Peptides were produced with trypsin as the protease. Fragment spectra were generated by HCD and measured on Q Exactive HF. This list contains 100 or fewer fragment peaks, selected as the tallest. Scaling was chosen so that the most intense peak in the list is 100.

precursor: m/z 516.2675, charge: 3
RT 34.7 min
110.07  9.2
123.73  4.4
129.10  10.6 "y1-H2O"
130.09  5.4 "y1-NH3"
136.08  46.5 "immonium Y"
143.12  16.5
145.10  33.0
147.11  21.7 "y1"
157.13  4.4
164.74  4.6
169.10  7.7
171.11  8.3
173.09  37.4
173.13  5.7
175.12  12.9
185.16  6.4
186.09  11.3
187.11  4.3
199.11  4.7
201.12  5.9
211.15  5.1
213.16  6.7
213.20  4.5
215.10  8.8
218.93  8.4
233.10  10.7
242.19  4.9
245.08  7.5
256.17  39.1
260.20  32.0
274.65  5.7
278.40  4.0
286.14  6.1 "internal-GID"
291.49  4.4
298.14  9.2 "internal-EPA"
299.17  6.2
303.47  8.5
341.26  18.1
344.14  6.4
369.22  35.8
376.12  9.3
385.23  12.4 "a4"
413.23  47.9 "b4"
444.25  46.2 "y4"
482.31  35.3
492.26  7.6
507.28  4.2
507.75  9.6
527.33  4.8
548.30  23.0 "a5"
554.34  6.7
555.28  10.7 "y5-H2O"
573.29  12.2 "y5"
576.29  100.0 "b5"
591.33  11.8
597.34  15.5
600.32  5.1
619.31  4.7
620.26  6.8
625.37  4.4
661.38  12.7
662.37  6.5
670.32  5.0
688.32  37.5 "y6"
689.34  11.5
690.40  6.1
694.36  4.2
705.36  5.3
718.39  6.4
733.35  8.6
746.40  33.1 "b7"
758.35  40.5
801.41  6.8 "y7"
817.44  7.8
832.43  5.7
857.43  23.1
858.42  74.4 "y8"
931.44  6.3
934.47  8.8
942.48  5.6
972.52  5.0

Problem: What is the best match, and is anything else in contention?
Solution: RANAYIGIDEPAEK (firm, 99%)

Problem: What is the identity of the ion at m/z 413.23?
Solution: Peak m/z 413.23 -> b4: the first 4 residues (RANA), charge 1+.

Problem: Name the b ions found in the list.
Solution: b4, b5 and b7.

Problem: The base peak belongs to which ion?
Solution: The annotation at m/z 576.29 is b5, which stands for the first 5 residues (RANAY), charge 1+.

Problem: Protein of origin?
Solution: Phenylalanine--tRNA ligase beta subunit (beta-PheRS, Q9VCA5), residues 313 to 326.